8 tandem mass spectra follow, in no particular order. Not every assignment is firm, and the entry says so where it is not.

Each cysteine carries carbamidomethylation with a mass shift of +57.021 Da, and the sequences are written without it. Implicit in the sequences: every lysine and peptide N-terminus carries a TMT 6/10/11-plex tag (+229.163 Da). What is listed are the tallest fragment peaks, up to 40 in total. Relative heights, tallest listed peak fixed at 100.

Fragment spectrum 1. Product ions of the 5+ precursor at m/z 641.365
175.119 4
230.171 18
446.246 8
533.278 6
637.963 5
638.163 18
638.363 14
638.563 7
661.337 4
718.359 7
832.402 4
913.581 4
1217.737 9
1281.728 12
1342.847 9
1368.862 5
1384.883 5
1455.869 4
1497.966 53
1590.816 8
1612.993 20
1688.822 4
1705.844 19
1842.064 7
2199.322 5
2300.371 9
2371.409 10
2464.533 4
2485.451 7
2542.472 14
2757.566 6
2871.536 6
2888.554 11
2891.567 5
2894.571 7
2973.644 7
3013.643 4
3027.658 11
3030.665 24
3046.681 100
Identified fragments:
y1 175.119
y6 913.581
y8 1384.883
y9 1497.966
y10 1612.993
y12 1842.064
y13 2199.322
y14 2300.371
y15 2371.409
y16 2485.451
y17 2542.472
y19 2757.566
b2 446.246
b3 533.278
b4 661.337
b5 718.359
b6 832.402
b11 1590.816
b12 1705.844
b12-NH3 1688.822
precursor-NH3 5+ 637.963
tag ion 230.171
precursor-NH3 5+ 13C 638.163
precursor-NH3 5+ 13C2 638.363
precursor-NH3 5+ 13C3 638.563
Sequence: SESQGNATKNDDLNKPINKGR, 0.99
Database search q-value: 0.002

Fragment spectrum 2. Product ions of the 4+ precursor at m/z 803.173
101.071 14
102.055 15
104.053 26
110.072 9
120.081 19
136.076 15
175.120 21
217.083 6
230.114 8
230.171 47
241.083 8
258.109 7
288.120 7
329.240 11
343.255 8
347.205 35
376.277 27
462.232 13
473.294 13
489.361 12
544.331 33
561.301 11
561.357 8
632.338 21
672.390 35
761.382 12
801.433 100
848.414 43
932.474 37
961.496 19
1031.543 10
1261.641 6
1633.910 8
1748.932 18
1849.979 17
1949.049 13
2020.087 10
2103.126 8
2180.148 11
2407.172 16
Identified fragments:
y1 175.120
y3 347.205
y4 462.232
y5 561.301
y6 632.338
y7 761.382
y8 848.414
y9 961.496
y12 1261.641
b1 329.240
b3 473.294
b4 544.331
b5 672.390
b6 801.433
b7 932.474
b8 1031.543
b12 1633.910
b13 1748.932
b14 1849.979
b15 1949.049
b16 2020.087
b17-H2O 2103.126
internal-DT 217.083
internal-TQ 230.114
internal-QE 258.109
internal-SEA 288.120
immonium Q 101.071
immonium E 102.055
immonium M 104.053
tag ion 230.171
Sequence: VSGAQEMVSSAKDTVATQLSEAVDATR, 0.99
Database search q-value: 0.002

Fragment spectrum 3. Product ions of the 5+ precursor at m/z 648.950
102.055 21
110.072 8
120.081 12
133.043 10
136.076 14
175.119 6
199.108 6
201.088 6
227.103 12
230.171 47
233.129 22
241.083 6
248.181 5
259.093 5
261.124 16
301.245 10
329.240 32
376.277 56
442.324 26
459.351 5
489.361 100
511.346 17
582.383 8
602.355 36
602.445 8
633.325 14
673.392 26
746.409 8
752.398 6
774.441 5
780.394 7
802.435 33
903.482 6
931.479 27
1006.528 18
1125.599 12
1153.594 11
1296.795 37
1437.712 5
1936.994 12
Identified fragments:
y1 376.277
y2 489.361
y3 602.445
b1 329.240
b2 442.324
b3 602.355
b4 673.392
b5 802.435
b6 931.479
b12 1936.994
a1 301.245
a5 774.441
a6 903.482
internal-EP-CO 199.108
internal-AE 201.088
internal-EP 227.103
internal-PY-CO 233.129
internal-EE-H2O 241.083
internal-EE 259.093
internal-PY 261.124
internal-CKD 633.325
internal-ICKD 746.409
internal-CKDF 780.394
internal-PYICKD 1006.528
immonium E 102.055
immonium F 120.081
immonium C(cam) 133.043
immonium Y 136.076
tag ion 230.171
Sequence: VICAEEPYICKDFPETNNILK, 0.99
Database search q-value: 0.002

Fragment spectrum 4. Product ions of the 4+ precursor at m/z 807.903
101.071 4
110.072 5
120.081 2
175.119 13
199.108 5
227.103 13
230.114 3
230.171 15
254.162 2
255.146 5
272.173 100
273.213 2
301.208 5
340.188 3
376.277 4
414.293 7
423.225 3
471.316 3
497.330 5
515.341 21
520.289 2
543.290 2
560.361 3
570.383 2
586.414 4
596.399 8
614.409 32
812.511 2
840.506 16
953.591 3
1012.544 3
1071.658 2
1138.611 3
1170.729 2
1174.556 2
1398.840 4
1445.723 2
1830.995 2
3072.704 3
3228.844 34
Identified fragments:
y1 175.119
y2 272.173
b1 301.208
b2 414.293
b3 515.341
b4 614.409
b6 840.506
b7 953.591
y2-H2O 254.162
y2-NH3 255.146
b3-H2O 497.330
b4-H2O 596.399
a1 273.213
a4 586.414
a6 812.511
internal-PE-CO 199.108
internal-PE 227.103
internal-TQ 230.114
internal-PEL 340.188
immonium Q 101.071
immonium F 120.081
tag ion 230.171
Sequence: ALTVPELTQQMFDSKNMM[Oxidation]AACDPR, 0.35 / ALTVPELTQQMFDSKNM[Oxidation]MAACDPR, 0.30 / ALTVPELTQQM[Oxidation]FDSKNMMAACDPR, 0.20
The doubt is over which residue is modified.

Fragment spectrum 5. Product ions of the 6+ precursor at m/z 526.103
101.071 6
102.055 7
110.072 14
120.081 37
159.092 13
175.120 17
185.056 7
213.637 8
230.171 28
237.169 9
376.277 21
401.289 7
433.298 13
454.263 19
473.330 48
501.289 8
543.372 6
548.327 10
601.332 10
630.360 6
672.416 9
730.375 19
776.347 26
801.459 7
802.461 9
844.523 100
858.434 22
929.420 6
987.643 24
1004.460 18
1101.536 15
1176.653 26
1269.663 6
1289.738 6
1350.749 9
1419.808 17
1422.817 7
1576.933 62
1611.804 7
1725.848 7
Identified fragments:
y1 175.120
y5 844.523
b2 454.263
b3 601.332
b4 730.375
b5 858.434
b7 1101.536
immonium Q 101.071
immonium E 102.055
immonium H 110.072
immonium F 120.081
immonium W 159.092
tag ion 230.171
Sequence: SHFEQWGTLTDCVVM[Oxidation]RDPNTKR, 0.90
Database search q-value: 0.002

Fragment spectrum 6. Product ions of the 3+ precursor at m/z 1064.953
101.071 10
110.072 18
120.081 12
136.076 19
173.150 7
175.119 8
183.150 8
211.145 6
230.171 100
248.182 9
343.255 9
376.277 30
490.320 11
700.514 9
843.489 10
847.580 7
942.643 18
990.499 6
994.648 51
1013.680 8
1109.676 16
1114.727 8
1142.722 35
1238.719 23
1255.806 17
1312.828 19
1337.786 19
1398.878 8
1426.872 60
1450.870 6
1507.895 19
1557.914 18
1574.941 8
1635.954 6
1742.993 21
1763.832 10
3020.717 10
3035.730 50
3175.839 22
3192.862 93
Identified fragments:
y1 376.277
y2 490.320
y3 847.580
y4 994.648
y5 1109.676
y6 1238.719
y7 1337.786
y8 1450.870
y9 1507.895
y10 1635.954
b1 343.255
b2 700.514
b4 942.643
b5 1013.680
b6 1142.722
b7 1255.806
b8 1312.828
b9 1426.872
b10 1557.914
b11 2+ 843.489
b12 1742.993
a6 1114.727
a9 1398.878
precursor 3192.862
immonium Q 101.071
immonium F 120.081
tag ion 230.171
Sequence: LKLEAELGNMQGLVEDFKNK, 0.99
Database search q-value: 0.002

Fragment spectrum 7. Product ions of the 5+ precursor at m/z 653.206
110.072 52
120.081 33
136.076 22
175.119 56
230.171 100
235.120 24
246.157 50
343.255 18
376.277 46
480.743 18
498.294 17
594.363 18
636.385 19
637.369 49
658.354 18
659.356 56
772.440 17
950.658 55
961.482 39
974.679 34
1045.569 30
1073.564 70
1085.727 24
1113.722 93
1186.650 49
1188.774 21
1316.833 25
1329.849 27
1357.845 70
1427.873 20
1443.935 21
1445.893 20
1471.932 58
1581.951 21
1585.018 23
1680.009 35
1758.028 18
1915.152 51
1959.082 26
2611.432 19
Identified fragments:
y1 376.277
y5 974.679
y7 1188.774
y8 1316.833
y10 1581.951
b1 343.255
b4 950.658
b5 1113.722
b7 1357.845
y9-NH3 1427.873
a5 1085.727
a7 1329.849
immonium H 110.072
immonium F 120.081
immonium Y 136.076
tag ion 230.171
Sequence: LLHKYPFILPHQQVDKGAIK, 0.90
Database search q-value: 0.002

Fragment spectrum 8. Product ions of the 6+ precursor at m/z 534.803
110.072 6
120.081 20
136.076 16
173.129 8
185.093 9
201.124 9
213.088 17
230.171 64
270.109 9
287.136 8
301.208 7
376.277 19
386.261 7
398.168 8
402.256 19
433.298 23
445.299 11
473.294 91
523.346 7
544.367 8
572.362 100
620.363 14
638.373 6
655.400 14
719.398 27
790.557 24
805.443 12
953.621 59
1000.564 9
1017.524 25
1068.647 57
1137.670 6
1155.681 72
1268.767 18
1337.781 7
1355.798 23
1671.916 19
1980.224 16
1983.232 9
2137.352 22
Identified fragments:
y1 376.277
y2 433.298
y3 790.557
y4 953.621
y5 1068.647
y6 1155.681
y7 1268.767
y8 1355.798
b1 301.208
b2 402.256
b3 473.294
b4 572.362
b5 719.398
y6-H2O 1137.670
y8-H2O 1337.781
b5-CH4SO 655.400
b12-CH4SO 1671.916
a3 445.299
a4 544.367
internal-IS-CO 173.129
internal-PD-CO 185.093
internal-IS 201.124
internal-PD 213.088
internal-PDG 270.109
internal-PDGQ 398.168
internal-FKD 620.363
immonium F 120.081
immonium Y 136.076
tag ion 230.171
Sequence: ATAVM[Oxidation]PDGQFKDISLSDYKGK, 0.99
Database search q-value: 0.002

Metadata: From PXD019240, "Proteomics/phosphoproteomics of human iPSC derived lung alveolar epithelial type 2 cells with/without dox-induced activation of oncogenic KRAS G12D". The sample was sourced from Homo sapiens. Enzymatic digestion was performed using trypsin. Instrument of acquisition: Q Exactive HF-X. Peaks come from MaxQuant's processed lists, in which most multiply charged fragments are given as 1+.